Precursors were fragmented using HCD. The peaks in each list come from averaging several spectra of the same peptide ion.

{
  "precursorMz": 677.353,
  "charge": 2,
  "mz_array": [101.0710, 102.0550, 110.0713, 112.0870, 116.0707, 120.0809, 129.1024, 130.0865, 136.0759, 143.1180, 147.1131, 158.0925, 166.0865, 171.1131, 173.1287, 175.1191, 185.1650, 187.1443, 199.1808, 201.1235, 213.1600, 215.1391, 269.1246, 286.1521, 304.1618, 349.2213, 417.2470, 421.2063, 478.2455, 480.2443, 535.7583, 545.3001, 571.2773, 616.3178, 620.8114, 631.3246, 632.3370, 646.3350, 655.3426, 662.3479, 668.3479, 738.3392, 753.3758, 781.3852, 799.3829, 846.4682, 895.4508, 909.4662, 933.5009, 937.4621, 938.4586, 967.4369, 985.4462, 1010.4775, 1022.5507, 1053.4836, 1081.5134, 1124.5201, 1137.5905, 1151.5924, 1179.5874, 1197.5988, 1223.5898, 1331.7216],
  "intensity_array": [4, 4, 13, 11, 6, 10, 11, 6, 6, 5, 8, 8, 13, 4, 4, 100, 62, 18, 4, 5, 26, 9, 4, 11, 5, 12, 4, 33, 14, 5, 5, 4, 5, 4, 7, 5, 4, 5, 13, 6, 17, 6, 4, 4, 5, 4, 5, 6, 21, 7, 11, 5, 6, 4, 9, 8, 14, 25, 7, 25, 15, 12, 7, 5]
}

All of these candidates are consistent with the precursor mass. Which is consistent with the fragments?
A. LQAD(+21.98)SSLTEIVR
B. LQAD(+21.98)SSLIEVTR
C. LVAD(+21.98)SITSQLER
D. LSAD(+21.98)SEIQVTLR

Final answer: C, LVAD(+21.98)SITSQLER. b and y ions matched to peaks: 4 for A, 3 for B, 14 for C and 5 for D.

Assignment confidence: high, 99%
Identified fragments: 101.07 imm Q, 102.06 imm E, 112.09 imm R-NH3, 143.12 internal-VA-CO, 158.09 y1-NH3, 171.11 internal-VA, 173.13 internal-SI-CO, 175.12 y1, 185.17 a2, 187.14 internal-IT-CO, 201.12 internal-SI, 213.16 b2, 215.14 internal-IT, 286.15 y2-H2O, 304.16 y2, 417.25 y3, 421.21 b4, 535.76 y9++, 545.30 y4, 571.28 y10++, 620.81 y11++, 632.34 y5, 668.35 parent-H2O++, 846.47 y7, 909.47 a9, 933.50 y8, 937.46 b9, 1053.48 y9-NH3, 1124.52 y10-NH3, 1151.59 a11, 1179.59 b11, 1223.59 y11-NH3